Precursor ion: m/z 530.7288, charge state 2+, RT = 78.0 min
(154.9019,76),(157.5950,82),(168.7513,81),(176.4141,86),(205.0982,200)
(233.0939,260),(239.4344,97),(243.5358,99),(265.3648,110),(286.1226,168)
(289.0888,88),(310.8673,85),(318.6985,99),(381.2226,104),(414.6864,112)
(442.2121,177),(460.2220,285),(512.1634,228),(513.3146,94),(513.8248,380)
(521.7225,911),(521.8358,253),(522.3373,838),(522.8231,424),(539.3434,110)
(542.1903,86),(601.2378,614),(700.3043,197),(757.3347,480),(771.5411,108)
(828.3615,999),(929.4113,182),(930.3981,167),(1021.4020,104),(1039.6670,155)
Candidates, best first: {"MTAGVDGHSW": "confident, 99%"}
Molecular formula: C45H65N13O15S; Calculated monoisotopic mass: 1059.4444 Da; Precursor error: -1.3 ppm; Share of listed intensity explained: 54%; Cleavages seen: 6 of 9; From protein: Nuclear pore complex protein Nup155 (NUP155, O75694); Residues: 450-459
What each peak is: {"205.0982": "y1+ +W", "601.2378": "y5+", "700.3043": "y6+ +V", "757.3347": "y7+ +G", "828.3615": "y8+ +A", "414.6864": "y8++", "929.4113": "y9+ +T", "233.0939": "b2+ +MT", "460.2220": "b5+ +AGV", "286.1226": "b3-H2O+", "442.2121": "b5-H2O+", "521.7225": "p-H2O++"}

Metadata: The sample originates from Homo sapiens. Conditions of this sample: material: peripheral blood mononuclear cells; clinical group: acute myeloid leukemia; extract: HLA-bound peptides (immunoprecipitation). Which protease was used? None; the peptides were measured undigested. Fragmentation | CID.